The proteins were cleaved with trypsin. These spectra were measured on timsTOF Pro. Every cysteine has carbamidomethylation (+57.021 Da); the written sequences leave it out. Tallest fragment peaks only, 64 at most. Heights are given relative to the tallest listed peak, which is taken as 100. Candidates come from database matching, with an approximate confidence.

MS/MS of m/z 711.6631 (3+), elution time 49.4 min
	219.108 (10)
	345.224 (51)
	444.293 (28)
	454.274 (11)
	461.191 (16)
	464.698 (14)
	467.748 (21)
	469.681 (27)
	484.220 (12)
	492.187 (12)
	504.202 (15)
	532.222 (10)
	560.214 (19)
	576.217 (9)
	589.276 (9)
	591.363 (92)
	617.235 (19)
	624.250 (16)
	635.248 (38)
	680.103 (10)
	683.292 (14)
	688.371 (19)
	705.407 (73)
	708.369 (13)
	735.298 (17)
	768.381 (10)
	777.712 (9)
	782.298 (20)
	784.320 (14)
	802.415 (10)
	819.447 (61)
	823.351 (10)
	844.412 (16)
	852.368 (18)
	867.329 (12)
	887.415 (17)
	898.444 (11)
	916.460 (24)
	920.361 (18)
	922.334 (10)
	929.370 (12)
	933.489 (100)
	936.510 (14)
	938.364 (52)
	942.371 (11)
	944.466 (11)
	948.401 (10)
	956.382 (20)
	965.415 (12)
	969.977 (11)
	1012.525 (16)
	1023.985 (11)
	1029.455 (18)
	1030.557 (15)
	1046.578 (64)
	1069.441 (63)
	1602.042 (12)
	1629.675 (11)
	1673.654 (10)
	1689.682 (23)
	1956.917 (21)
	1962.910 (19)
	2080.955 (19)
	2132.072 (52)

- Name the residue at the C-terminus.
  Arginine (R)

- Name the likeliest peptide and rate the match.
  SASGGSMGFSSMLNNNFVGLR
Assignment confidence: 99%
Other possibilities: none

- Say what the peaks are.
  345.22  y3
444.29  y4
591.36  y5
705.41  y6
819.45  y7
933.49  y8
1046.58  y9
887.42  y16^2+
635.25  b8
956.38  b11
1689.68  b17
688.37  y6-NH3
802.42  y7-NH3
916.46  y8-NH3
1956.92  y19-H2O
560.21  b7-H2O
617.24  b8-H2O
938.36  b11-H2O

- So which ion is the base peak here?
  The ion at m/z 933.489 is y8, corresponding to the last 8 residues (NNNFVGLR), charge 1+.

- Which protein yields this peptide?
  Transporter (SAMN05444388_102590, A0A1M5JLB0), residues 47 to 67; number of other genes with the same peptide: 1.

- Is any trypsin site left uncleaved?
  Count: 0.